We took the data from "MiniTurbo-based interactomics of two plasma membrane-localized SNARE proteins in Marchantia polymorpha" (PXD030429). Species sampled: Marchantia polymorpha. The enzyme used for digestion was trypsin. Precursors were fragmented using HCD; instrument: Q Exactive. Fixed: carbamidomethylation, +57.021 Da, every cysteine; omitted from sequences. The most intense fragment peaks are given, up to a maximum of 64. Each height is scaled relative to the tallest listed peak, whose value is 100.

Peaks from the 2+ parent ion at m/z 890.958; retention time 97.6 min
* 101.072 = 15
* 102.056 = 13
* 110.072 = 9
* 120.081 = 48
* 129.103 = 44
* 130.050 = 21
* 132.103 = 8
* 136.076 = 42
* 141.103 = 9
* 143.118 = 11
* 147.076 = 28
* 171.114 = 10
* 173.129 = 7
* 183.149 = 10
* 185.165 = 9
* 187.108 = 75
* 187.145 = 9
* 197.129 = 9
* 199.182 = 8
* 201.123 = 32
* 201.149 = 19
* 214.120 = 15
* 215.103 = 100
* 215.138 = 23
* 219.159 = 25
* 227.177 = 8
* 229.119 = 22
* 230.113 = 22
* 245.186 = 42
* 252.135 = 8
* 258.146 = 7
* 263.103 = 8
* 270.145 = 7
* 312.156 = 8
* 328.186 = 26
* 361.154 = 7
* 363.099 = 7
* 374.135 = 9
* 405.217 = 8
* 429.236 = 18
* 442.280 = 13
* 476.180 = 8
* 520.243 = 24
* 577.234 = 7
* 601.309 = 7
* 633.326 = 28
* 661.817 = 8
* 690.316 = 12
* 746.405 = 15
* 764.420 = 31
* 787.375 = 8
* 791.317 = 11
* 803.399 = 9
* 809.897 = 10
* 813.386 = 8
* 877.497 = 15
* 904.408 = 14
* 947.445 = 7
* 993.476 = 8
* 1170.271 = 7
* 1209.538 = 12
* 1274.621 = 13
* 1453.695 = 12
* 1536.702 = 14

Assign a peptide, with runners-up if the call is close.
#1 DVITDSCLIKEFDLL: 0.99

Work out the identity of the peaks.
mz,ion
132.103,y1 +L
245.186,y2 +L
764.420,y6
877.497,y7 +I
215.103,b2 +DV
328.186,b3 +I
429.236,b4 +T
791.317,b7 +DSC
904.408,b8 +L
1274.621,b11 +IKE
1536.702,b13 +FD
227.177,y2-H2O
746.405,y6-H2O
187.108,a2
361.154,SCL internal
363.099,DSC internal
476.180,DSCL internal
520.243,KEFD internal
102.056,imm(E)
120.081,imm(F)